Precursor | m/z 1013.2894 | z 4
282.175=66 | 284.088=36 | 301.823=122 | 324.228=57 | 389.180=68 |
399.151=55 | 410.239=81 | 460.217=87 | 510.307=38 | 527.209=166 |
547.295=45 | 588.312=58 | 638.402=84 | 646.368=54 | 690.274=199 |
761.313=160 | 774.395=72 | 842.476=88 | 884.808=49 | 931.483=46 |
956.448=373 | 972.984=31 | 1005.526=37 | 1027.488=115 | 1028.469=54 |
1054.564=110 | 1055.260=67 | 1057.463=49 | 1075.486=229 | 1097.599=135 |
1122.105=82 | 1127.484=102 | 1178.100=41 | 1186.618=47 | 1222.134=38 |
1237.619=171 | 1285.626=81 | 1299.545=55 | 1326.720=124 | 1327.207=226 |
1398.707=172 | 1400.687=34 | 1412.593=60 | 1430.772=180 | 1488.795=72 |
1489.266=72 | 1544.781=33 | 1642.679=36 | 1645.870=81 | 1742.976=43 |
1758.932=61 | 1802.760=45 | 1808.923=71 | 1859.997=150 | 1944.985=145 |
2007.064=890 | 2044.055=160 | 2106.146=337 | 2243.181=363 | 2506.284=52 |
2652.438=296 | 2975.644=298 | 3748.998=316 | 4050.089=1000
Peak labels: 842.476 y8, 1430.772 y13, 1645.870 y15, 1758.932 y16, 1859.997 y17, 2007.064 y18, 2106.146 y19, 2243.181 y20, 1122.105 y20++, 2652.438 y24, 1326.720 y24++, 884.808 y24+++, 2975.644 y27, 1054.564 y28+++, 3748.998 y33, 399.151 b4, 527.209 b5, 690.274 b6, 761.313 b7, 1075.486 b9, 1285.626 b11, 1398.707 b12, 1944.985 b17, 972.984 b17++, 2044.055 b18, 2506.284 b22, 284.088 b3-H2O, 1057.463 b9-H2O, 324.228 int. PLL, 389.180 int. PQY, 410.239 int. PLAQ, 460.217 int. PQYA, 510.307 int. WPLL, 547.295 int. PLAQH, 588.312 int. PQYAK, 646.368 int. PLAQHV, 774.395 int. PQYAKW
Sequences that fit:
1) [Acetyl]-GSDPQYAKWPLLPLAQHVFTLTNPYATRPAQQTAVK 99%
Modifications: acetylation on the N-terminus
Chemical formula: C187H285N49O52
Error: +3.0 ppm
Intensity explained: 63%
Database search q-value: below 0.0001
From protein: PCI domain-containing protein (SMACR_06143, A0A8S8ZEF2)
Protein positions: 2-37
Taxon: Sordaria macrospora
Neutral mass: 4049.128 Da

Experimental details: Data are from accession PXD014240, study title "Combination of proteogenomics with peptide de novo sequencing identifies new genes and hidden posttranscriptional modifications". Source species: Sordaria macrospora. Sample details: strain: R19027 (wild type); genotype: wild type; genome: PRJNA391581; material: mycelium; time: 7 days; medium: BMM liquid medium; method: trypsin digestion, pH 8. Cleaved with trypsin.